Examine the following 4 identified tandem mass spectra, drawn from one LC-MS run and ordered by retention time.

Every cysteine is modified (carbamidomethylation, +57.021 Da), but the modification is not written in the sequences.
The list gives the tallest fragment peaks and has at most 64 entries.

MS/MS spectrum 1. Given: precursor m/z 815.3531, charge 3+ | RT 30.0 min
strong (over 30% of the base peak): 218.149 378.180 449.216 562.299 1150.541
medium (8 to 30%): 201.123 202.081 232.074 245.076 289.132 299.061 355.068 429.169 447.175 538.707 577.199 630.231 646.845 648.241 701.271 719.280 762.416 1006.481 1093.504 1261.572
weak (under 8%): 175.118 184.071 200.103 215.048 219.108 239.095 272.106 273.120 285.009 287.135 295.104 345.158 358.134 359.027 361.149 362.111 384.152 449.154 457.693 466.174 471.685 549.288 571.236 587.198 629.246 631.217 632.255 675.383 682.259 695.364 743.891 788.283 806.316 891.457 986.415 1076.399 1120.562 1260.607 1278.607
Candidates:
1. GGSCSQAASSNSAQGSDESLIACKA with an M+1 precursor (90%)
Peak identities:
184.071: b3-H2O
200.103: QA internal
201.123: y2-NH3
202.081: b3
218.149: y2
232.074: AC internal
245.076: DE internal
273.120: NSA internal
287.135: SQA internal
289.132: CK internal
345.158: IAC internal
361.149: y3-NH3
362.111: b4
378.180: y3
449.216: y4
562.299: y5
577.199: b6
630.231: b7-H2O
631.217: b7-NH3
648.241: b7
675.383: y6
701.271: b8-H2O
719.280: b8
762.416: y7
806.316: b9
891.457: y8
1006.481: y9
1076.399: b12-H2O
1093.504: y10
1150.541: y11
1260.607: y12-H2O
1261.572: y12-NH3
1278.607: y12

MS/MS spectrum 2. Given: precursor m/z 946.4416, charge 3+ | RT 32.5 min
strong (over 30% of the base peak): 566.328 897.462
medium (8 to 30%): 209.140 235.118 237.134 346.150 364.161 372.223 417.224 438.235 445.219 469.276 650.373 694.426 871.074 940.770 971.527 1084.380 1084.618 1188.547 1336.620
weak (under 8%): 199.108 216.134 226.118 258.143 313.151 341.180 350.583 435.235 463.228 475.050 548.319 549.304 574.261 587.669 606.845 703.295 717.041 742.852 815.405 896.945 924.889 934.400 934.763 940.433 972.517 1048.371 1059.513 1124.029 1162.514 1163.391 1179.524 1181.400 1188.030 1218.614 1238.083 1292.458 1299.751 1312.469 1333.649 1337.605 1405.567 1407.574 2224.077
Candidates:
1. EPHVEEDDDDELDSKLNYKPPPQK (90%)
Peak identities:
199.108: a2
209.140: HV-CO internal
216.134: SK internal
226.118: PQ internal
235.118: PH internal
237.134: HV internal
258.143: y2-NH3
346.150: b3-H2O
364.161: b3
372.223: y3
435.235: a4
445.219: b4-H2O
463.228: b4
469.276: y4
549.304: y5-NH3
566.328: y5
574.261: b5-H2O
650.373: y11++
694.426: y6
703.295: b6-H2O
871.074: y22+++
924.889: b16-H2O++
940.433: precursor-H2O+++
940.770: precursor-NH3+++
971.527: y8
1048.371: b9-H2O
1084.618: y9
1179.524: y20-NH3++
1188.030: y20++
1292.458: b11-H2O
1299.751: y11
1337.605: b23-NH3++

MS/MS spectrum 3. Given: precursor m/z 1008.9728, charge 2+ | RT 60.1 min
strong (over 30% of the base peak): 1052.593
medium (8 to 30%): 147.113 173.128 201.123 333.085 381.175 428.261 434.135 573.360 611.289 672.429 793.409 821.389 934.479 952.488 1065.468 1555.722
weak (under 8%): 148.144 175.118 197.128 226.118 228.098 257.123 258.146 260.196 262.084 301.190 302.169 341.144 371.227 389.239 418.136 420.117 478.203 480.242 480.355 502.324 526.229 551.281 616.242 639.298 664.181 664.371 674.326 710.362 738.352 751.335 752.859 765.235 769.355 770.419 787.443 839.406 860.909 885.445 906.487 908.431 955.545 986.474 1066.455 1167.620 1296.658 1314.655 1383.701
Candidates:
1. SLTCGDSEDPPADVAIELK (99%)
Peak identities:
147.113: y1
173.128: a2
201.123: b2
260.196: y2
262.084: TC internal
302.169: b3
333.085: CGD internal
371.227: y3-H2O
381.175: DPPA internal
389.239: y3
420.117: CGDS internal
434.135: TCGD internal
480.242: PPADV internal
502.324: y4
551.281: PPADVA internal
573.360: y5
616.242: b6-H2O
672.429: y6
770.419: y7-NH3
787.443: y7
955.545: y9
1052.593: y10
1167.620: y11
1296.658: y12
1383.701: y13
1555.722: y15

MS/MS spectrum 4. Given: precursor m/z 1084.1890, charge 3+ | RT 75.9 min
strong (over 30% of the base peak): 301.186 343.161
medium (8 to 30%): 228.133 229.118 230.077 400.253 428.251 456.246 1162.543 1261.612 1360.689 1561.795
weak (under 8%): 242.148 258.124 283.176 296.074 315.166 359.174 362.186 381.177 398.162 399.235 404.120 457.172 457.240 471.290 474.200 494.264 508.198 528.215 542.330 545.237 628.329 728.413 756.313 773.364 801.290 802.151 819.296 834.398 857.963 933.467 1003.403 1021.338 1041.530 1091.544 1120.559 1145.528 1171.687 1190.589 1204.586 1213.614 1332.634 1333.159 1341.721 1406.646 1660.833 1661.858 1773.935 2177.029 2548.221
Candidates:
1. IDNLMADGTCQDAAIVGYKDSPSVWAAVPGK with an M+1 precursor (90%)
Peak identities:
228.133: NL internal
229.118: b2
230.077: DN internal
242.148: AAV internal
258.124: WA internal
283.176: y3-H2O
301.186: y3
315.166: a3
343.161: b3
359.174: NLM internal
400.253: y4
404.120: CQD internal
428.251: a4
456.246: b4
471.290: y5
474.200: DNLM internal
542.330: y6
728.413: y7
756.313: b7-NH3
773.364: b7
1213.614: y12
1341.721: y13
1561.795: y15
1773.935: y17

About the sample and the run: The sample was prepared from Homo sapiens. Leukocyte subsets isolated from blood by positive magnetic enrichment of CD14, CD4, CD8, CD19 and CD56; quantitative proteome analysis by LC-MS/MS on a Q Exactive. Recorded for this sample: clinical group: rheumatoid arthritis; material: CD19+ B cells; treatment: tocilizumab; time: 4 months; method: LC-MS/MS Q Exactive. Fragmentation method: HCD.